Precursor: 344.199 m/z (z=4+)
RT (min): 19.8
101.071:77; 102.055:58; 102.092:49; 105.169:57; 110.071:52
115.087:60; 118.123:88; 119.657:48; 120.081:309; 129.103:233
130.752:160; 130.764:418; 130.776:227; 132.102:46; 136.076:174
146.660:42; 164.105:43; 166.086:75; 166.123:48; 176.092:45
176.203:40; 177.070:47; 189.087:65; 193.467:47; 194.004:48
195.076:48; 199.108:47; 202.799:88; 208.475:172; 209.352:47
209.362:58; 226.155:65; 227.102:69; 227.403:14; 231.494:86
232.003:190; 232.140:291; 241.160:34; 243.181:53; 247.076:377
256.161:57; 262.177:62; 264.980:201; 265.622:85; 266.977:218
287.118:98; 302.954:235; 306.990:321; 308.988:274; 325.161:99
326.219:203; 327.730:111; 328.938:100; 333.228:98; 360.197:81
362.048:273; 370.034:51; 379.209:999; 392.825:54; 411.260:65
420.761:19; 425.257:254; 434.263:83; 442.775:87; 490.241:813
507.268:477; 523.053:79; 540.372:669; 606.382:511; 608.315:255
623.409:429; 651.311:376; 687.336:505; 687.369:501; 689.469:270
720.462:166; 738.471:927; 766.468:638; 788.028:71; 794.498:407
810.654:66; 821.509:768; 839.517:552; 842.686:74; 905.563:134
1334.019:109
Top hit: RRVKPETQGRF (confidence 0.99)
Modified residues: none; Formula: C59H100N22O16; Calculated mass: 1372.7688 Da; Intensity explained: 34%; Bonds covered: 5 of 10; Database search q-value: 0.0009; Neutral mass: 1372.767 Da
Marked peaks: imm(Q) = 101.07 | imm(E) = 102.06 | imm(F) = 120.08 | y1 = 166.09 | b6^3+ = 256.16 | b4-17^2+ = 262.18 | y3 = 379.21 | b7-18^2+ = 425.26 | b7^2+ = 434.26 | y4-17 = 490.24 | y4 = 507.27 | b4 = 540.37 | y5 = 608.32 | a6 = 738.47 | b6 = 766.47

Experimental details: Organism: Homo sapiens. No protease was added before measurement. The instrument was Q Exactive HF.